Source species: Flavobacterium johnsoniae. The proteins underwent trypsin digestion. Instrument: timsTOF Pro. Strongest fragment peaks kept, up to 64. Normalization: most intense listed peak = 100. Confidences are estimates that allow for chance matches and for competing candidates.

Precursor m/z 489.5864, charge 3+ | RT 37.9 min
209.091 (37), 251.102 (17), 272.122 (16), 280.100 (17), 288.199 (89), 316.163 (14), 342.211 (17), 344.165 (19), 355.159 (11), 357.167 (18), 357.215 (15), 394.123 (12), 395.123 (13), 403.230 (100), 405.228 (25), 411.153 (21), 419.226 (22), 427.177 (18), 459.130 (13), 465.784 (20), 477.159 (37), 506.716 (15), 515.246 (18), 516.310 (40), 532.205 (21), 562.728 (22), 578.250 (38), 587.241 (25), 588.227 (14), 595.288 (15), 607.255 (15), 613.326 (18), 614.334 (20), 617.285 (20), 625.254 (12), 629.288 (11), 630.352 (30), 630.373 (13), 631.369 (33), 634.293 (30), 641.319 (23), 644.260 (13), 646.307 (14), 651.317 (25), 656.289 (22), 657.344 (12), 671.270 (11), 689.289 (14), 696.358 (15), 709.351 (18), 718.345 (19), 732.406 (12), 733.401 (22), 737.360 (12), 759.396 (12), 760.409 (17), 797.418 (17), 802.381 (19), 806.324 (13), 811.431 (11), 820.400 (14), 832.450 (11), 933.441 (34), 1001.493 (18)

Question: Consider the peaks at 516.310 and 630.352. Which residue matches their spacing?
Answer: Gap of 114.042 observed, consistent with residue mass 114.043 for asparagine (N).

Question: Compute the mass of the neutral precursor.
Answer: Applying (m/z − 1.00728) × 3 yields 1465.737 Da.

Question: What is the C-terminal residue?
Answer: R, that is, arginine.

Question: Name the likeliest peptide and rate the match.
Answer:
1) LKDYDTTNLDIR | 0.99

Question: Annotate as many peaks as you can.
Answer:
y2: 288.20
b3: 357.22
internal DYD: 394.12
y3: 403.23
y4: 516.31
y5-NH3: 613.33
b5-H2O: 617.29
y5: 630.35
b6-H2O: 718.35
y7: 832.45
b8-H2O: 933.44

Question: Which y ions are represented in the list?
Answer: y2, y3, y4, y5 and y7.

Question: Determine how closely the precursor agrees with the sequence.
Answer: theoretical_mz=489.5877; error=-2.7 ppm.